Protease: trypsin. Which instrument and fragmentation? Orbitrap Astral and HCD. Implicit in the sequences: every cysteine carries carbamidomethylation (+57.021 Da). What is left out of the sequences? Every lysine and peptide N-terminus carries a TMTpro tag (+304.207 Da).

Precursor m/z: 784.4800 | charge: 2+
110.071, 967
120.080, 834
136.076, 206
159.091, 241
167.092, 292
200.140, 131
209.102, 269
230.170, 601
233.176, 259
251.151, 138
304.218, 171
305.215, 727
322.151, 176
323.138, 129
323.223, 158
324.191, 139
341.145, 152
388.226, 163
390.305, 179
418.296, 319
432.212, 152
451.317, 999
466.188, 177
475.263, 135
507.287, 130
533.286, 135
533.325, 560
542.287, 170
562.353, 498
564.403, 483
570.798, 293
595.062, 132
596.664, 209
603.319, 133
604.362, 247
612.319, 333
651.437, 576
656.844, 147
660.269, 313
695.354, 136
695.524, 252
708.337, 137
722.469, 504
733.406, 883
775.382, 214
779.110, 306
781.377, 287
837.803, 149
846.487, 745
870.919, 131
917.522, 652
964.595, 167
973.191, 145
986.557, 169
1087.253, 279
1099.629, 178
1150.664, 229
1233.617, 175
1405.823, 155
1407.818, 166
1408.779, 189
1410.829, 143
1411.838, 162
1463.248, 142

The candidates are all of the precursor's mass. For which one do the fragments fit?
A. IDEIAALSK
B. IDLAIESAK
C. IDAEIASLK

Pick C, IDAEIASLK.

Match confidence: 0.99
Assignments: y(1) (451.317) | b(4) (733.406) | b(5) (846.487) | cleaved tag (305.215) | b(6) (917.522) | y(3) (651.437) | b(2) (533.325) | y(4) (722.469) | y(2) (564.403) | b(1) (418.296) | b(3) (604.362) | y(8) (1150.664) | a(1) (390.305) | b(8)-H2O (1099.629) | b(7)-H2O (986.557) | y(6) (964.595)